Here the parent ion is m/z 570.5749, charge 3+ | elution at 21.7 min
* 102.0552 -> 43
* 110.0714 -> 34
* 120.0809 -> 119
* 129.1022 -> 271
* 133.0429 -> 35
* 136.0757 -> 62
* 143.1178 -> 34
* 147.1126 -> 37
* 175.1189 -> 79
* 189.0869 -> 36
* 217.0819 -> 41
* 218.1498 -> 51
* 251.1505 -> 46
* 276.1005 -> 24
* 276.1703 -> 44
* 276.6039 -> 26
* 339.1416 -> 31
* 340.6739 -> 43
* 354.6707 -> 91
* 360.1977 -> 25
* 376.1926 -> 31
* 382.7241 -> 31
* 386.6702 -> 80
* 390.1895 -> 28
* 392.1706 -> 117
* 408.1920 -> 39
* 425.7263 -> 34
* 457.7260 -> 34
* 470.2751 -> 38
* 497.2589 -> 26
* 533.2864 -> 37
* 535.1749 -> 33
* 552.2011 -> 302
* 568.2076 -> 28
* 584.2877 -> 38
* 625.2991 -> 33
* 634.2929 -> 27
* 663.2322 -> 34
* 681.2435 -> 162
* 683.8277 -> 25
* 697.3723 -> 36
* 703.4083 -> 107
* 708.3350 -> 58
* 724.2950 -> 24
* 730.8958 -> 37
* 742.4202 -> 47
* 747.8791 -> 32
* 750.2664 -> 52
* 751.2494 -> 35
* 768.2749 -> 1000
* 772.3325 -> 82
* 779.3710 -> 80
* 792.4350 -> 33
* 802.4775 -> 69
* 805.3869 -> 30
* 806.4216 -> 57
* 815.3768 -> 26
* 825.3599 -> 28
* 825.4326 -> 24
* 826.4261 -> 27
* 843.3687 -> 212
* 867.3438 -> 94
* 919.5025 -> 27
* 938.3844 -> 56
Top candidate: FKYEGM(ox)AVSEC(cam)GC(cam)R
ID confidence: 0.98
Theoretical neutral mass: 1708.7007 Da
Error: +1.2 ppm
Bonds covered: 9 of 13
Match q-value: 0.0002
Protein: Bone morphogenetic protein 10 (BMP10, O95393)
Taxon: Homo sapiens
Order not fixed by the main ion series: F1-K2, Y3-G5, G12-C13
Annotation: 768.2749 -> y6, 552.2011 -> y4, 843.3687 -> b7, 681.2435 -> y5, 120.0809 -> imm. F, 392.1706 -> y3, 867.3438 -> y7, 772.3325 -> b6, 386.6702 -> b6 2+, 779.3710 -> b7-CH4SO, 175.1189 -> y1, 136.0757 -> imm. Y, 708.3350 -> b6-CH4SO, 938.3844 -> y8, 750.2664 -> y6-H2O, 276.1703 -> b2, 102.0552 -> imm. E, 217.0819 -> internal SE, 189.0869 -> internal SE-CO, 751.2494 -> y6-NH3, 133.0429 -> imm. C(cam), 663.2322 -> y5-H2O, 535.1749 -> y4-NH3, 625.2991 -> b5, 825.3599 -> b7-H2O, 276.6039 -> y4 2+, 815.3768 -> a7, 276.1005 -> internal GM(ox)A

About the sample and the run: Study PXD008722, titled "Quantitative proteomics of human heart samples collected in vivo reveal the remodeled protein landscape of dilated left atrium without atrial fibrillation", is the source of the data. Organism(s): Homo sapiens. The sample: material: right atrium biopsy; clinical group: mitral valve regurgitation; fraction: 1. Peptides were generated by digestion with trypsin. Spectra from Q Exactive, fragmentation method HCD.